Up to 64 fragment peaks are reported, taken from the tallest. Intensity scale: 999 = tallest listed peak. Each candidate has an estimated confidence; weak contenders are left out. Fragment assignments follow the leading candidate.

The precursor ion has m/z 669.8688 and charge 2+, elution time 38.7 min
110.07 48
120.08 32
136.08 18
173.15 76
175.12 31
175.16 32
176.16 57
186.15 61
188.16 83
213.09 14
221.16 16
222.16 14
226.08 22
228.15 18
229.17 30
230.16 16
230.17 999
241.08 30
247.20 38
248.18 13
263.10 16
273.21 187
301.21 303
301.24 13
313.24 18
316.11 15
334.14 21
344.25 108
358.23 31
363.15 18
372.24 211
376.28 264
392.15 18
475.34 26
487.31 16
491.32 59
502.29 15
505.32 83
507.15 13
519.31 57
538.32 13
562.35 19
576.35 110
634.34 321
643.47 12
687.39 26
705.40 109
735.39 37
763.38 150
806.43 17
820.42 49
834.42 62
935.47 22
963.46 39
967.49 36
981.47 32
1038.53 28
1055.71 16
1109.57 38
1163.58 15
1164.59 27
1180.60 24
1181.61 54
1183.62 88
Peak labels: 376.28 y1 | 505.32 y2 | 576.35 y3 | 705.40 y4 | 820.42 y5 | 967.49 y6 | 1038.53 y7 | 301.21 b1 | 372.24 b2 | 519.31 b3 | 634.34 b4 | 763.38 b5 | 834.42 b6 | 963.46 b7 | 487.31 y2-H2O | 687.39 y4-H2O | 273.21 a1 | 344.25 a2 | 491.32 a3 | 735.39 a5 | 806.43 a6 | 935.47 a7 | 263.10 internal FD | 316.11 internal DEA | 334.14 internal AFD | 392.15 internal FDE | 120.08 immonium F | 230.17 cleaved tag
Candidate peptides:
1. [TMT6plex]-AAFDEAEK[TMT6plex] (firm)
Calculated mass: 1337.7233 Da
Matched intensity: 76%
Bonds covered: 7 of 7
Residues the ladder does not order: none

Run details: The sample material stems from Lathyrus oleraceus subsp. oleraceus. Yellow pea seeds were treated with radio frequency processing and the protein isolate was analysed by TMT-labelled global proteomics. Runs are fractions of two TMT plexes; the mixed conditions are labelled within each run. Recorded for this sample: material: seed protein isolate. Protein cleavage by trypsin. Instrument and fragmentation method: Q Exactive, HCD.